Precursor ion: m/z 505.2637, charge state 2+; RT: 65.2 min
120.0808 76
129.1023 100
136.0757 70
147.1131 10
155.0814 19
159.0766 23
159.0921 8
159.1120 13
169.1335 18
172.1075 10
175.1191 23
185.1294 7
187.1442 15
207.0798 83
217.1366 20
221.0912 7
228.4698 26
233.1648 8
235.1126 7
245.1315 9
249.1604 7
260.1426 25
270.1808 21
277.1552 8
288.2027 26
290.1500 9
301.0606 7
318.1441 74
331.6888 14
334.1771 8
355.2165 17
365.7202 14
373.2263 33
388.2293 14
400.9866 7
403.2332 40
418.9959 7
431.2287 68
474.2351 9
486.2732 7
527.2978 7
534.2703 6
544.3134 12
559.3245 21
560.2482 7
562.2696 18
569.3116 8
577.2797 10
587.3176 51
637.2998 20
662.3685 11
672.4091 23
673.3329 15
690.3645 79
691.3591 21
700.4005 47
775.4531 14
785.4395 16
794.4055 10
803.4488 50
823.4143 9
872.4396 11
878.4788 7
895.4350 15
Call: MKLPGYLMG
P(correct): 0.99
Mods: none; Chemical formula: C46H76N10O11S2; Precursor error: -0.8 ppm; Intensity explained: 42%; Cleavages seen: 6 of 8; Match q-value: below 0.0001; Observed mass: 1008.513 Da; Order not shown by the fragments: P4-G5, M8-G9
Explained peaks: y2 = 207.0798 | y6 = 637.2998 | y8 = 878.4788 | b2 = 260.1426 | b3 = 373.2263 | b5 = 527.2978 | b6 = 690.3645 | b7 = 803.4488 | y8-NH3^2+ = 431.2287 | b3-H2O = 355.2165 | b6-NH3 = 673.3329 | b7-H2O = 785.4395 | a6 = 662.3685 | a7 = 775.4531 | int PGY = 318.1441 | int GYL = 334.1771 | int PGYLM = 562.2696 | Y immonium = 136.0757

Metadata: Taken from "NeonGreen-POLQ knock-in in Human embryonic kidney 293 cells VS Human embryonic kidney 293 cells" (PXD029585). The biological source of the sample is Homo sapiens. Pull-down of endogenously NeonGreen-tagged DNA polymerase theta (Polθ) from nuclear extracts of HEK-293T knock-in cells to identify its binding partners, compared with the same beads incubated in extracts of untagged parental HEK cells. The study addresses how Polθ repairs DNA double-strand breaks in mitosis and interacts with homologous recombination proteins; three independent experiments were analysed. The sample: strain: HEK-293T; material: nuclear extract; extract: mNeonGreen-Trap immunoprecipitation. Protein digestion was performed with trypsin. The spectra come from Orbitrap Exploris 480, and fragmentation was by HCD.